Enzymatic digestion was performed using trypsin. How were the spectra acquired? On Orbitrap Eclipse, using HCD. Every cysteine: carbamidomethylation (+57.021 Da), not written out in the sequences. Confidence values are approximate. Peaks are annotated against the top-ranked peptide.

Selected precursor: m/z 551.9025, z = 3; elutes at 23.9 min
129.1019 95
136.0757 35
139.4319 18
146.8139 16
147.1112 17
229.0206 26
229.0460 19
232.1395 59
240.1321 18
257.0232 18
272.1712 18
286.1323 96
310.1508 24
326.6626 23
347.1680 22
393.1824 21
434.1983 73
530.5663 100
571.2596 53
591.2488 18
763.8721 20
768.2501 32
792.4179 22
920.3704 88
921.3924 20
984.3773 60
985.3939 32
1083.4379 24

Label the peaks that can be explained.
232.1395,y2 +GR
347.1680,y3 +D
434.1983,y4 +S
571.2596,y5 +H
286.1323,y5 2+
393.1824,y7 2+ +DV
591.2488,b5
984.3773,b8 +YDD
1083.4379,b9 +V
326.6626,y6-H2O 2+
920.3704,b8-CH4SO
530.5663,parent-CH4SO 3+
136.0757,imm. Y

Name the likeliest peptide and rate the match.
SRAEM[Oxidation]YDDVHSDGR
Confidence: 99%
Other contenders: none found

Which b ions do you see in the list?
b5, b8 and b9.

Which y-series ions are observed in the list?
y2, y3, y4, y5 and y7.